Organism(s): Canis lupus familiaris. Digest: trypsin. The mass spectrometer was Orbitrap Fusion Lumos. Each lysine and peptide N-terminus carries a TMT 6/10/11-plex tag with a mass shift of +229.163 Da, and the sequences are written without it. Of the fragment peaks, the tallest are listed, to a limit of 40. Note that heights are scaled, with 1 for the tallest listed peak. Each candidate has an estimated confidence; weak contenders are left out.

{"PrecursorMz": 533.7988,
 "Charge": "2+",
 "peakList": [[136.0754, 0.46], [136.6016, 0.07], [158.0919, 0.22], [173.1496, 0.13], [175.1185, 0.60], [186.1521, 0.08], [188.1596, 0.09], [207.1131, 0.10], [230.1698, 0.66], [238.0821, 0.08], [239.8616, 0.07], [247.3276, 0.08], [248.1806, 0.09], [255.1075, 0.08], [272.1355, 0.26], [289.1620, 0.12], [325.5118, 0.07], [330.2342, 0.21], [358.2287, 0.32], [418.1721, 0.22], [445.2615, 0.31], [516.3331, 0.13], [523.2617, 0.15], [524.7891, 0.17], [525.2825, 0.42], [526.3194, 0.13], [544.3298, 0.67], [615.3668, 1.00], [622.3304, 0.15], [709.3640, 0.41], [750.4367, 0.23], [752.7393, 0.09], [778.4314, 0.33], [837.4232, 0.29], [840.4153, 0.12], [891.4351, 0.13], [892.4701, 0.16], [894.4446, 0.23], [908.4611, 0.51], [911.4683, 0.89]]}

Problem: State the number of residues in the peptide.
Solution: Its length is 7 residues.

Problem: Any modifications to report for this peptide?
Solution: No reportable modification.

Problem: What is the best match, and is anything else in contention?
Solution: QSVAYNR (prob. 90%)

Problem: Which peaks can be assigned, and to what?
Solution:
| m/z | ion |
|---|---|
| 175.1185 | y1 |
| 289.1620 | y2 |
| 523.2617 | y4 |
| 622.3304 | y5 |
| 709.3640 | y6 |
| 358.2287 | b1 |
| 445.2615 | b2 |
| 544.3298 | b3 |
| 615.3668 | b4 |
| 778.4314 | b5 |
| 892.4701 | b6 |
| 158.0919 | y1-NH3 |
| 272.1355 | y2-NH3 |
| 526.3194 | b3-H2O |
| 330.2342 | a1 |
| 516.3331 | a3 |
| 750.4367 | a5 |
| 524.7891 | precursor-H2O++ |
| 525.2825 | precursor-NH3++ |
| 136.0754 | immonium Y |
| 230.1698 | intact tag |

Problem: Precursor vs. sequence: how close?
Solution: The calculated m/z equals 533.7958; accordingly, the error equals +5.7 ppm.

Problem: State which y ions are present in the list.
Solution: y1, y2, y4, y5 and y6.